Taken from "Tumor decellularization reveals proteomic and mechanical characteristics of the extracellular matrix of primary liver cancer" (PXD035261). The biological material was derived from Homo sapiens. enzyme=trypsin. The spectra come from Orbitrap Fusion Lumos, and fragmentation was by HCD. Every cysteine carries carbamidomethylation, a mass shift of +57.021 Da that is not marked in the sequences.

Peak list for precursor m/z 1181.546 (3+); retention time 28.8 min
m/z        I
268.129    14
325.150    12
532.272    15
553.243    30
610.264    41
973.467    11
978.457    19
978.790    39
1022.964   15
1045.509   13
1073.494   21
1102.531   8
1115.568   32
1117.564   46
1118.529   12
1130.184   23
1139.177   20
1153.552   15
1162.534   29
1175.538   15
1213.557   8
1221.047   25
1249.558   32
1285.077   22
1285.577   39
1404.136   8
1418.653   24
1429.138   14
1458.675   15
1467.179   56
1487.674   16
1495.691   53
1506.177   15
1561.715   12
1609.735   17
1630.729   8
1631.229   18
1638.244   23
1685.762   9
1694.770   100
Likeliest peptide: GPP[+15.9949]GPMGPPGLAGPP[+15.9949]GESGREGAP[+15.9949]GAEGSP[+15.9949]GRDGSP[+15.9949]GAK
Conf.: very weak
Neutral mass: 3541.616 Da
Labelled peaks:
- b3, 268.129
- b4, 325.150
- y6, 532.272
- b6, 553.243
- b7, 610.264
- y10, 973.467
- y22^2, 1022.964
- b12, 1045.509
- b13, 1102.531
- y37^3, 1130.184
- y38^3, 1162.534
- parent-18^3, 1175.538
- b27^2, 1213.557
- y26^2, 1221.047
- y27^2, 1249.558
- y28^2, 1285.077
- b29^2, 1285.577
- y31^2, 1418.653
- y32-17^2, 1458.675
- y32^2, 1467.179
- y16, 1487.674
- y33^2, 1495.691
- b33^2, 1506.177
- y35^2, 1609.735
- y36^2, 1638.244
- y37-18^2, 1685.762
- y37^2, 1694.770